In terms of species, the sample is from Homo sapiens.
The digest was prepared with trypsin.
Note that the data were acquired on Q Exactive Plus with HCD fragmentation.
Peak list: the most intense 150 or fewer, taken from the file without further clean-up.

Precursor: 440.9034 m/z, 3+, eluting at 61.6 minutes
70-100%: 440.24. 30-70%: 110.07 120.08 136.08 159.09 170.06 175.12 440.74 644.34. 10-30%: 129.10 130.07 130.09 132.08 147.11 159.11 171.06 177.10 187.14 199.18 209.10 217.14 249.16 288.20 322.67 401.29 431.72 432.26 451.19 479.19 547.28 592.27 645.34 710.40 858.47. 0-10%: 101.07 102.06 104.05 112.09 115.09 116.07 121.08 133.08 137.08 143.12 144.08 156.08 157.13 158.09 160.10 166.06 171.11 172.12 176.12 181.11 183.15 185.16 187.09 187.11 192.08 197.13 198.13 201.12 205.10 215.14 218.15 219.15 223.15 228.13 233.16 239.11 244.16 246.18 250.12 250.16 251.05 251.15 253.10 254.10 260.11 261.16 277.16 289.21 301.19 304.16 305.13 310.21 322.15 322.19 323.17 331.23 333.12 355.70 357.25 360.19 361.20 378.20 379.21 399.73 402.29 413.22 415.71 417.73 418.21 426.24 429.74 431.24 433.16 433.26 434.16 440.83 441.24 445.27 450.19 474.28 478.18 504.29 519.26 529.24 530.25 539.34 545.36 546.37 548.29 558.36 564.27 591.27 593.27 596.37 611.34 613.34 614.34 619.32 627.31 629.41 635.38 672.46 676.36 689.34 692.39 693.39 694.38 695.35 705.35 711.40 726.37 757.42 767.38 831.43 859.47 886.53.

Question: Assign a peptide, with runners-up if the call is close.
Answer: WYITLPDKER (confident)

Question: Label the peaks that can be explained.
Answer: 175.12 = y1, 304.16 = y2, 547.28 = y4, 644.34 = y5, 322.67 = y5^2, 757.42 = y6, 379.21 = y6^2, 858.47 = y7, 429.74 = y7^2, 158.09 = y1-NH3, 627.31 = y5-NH3, 322.15 = a2, 360.19 = YIT-H2O internal, 378.20 = YIT internal, 102.06 = Imm-E, 112.09 = Imm-R-NH3, 136.08 = Imm-Y, 159.09 = Imm-W, 137.08 = Imm-Y isotope, 160.10 = Imm-W isotope, 176.12 = y1 isotope, 323.17 = y5^2 isotope, 548.29 = y4 isotope, 645.34 = y5 isotope, 859.47 = y7 isotope

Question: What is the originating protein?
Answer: AP-1 complex subunit sigma-3 (AP1S3, Q96PC3), residues 19 to 28.

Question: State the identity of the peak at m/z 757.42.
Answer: You are looking at y6 at m/z 757.42, which corresponds to the last 6 residues (LPDKER), charge 1+.

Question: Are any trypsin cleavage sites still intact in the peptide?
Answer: 1 (after K8).

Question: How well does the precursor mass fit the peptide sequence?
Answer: The expected m/z is 440.9031, making the error +0.7 ppm.